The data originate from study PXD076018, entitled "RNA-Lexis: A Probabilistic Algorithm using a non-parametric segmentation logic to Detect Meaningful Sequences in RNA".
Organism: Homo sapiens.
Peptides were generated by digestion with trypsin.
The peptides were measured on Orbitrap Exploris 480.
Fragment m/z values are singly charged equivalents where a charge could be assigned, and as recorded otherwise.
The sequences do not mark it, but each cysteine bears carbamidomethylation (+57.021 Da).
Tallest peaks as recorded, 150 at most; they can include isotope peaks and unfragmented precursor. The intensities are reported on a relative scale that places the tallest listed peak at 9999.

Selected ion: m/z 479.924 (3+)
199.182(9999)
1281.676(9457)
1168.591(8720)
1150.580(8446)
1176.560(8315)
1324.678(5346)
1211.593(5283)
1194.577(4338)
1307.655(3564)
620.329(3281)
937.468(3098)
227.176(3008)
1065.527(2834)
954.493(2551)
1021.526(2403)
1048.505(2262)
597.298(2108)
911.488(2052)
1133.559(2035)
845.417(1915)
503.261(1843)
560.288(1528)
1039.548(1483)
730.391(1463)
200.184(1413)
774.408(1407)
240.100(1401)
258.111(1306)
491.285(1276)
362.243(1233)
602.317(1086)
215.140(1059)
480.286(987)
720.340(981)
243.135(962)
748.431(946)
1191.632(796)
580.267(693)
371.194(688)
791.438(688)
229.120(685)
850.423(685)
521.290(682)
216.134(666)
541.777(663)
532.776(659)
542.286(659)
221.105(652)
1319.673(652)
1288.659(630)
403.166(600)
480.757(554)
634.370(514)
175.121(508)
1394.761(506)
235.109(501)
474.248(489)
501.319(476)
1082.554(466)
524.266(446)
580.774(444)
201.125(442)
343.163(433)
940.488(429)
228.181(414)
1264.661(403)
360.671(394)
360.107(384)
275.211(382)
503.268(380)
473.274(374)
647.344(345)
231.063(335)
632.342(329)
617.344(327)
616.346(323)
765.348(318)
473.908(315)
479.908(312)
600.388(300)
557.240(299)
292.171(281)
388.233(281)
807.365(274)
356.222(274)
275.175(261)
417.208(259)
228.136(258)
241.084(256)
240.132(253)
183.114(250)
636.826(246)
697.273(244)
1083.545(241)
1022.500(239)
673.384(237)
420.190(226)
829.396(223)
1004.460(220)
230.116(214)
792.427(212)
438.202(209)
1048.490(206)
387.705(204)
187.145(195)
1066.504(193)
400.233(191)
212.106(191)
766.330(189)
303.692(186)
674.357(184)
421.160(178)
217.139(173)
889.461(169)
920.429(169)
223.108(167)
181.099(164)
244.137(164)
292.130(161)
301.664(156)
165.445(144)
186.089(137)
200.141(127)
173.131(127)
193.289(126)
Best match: LLEQYK(+43.01)EESKK
Reliability: 0.90
Competing matches: none in contention
Theoretical neutral mass: 1436.7511 Da
Intensity explained: 45%
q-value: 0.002
Protein: Heterogeneous nuclear ribonucleoprotein U (HNRNPU, Q00839)
Location: 665-675
Residues the ladder does not order: none
What each peak is: a2 at 199.182, y10 at 1324.678, y9 at 1211.593, y9-NH3 at 1194.577, y10-NH3 at 1307.655, y5 at 620.329, y7-NH3 at 937.468, b2 at 227.176, y8-NH3 at 1065.527, y7 at 954.493, y9-H2O²⁺ at 597.298, a2 M+1 at 200.184, y6-NH3 at 774.408, internal EQ-H2O at 240.100, internal EQ at 258.111, y4 at 491.285, y3 at 362.243, y5-H2O at 602.317, internal LE-CO at 215.140, internal LE at 243.135, internal LEQ at 371.194, y6 at 791.438, internal SK at 216.134, y8²⁺ at 541.777, y8-H2O²⁺ at 532.776, b7²⁺ at 474.248, y8 at 1082.554, b2 M+1 at 228.181, y2 at 275.211, y4-H2O at 473.274, b5 at 647.344, b3 at 356.222, internal EQ-CO at 230.116, y6-NH3²⁺ at 387.705, internal SK M+1 at 217.139, internal LE M+1 at 244.137, internal QY at 292.130, y5-H2O²⁺ at 301.664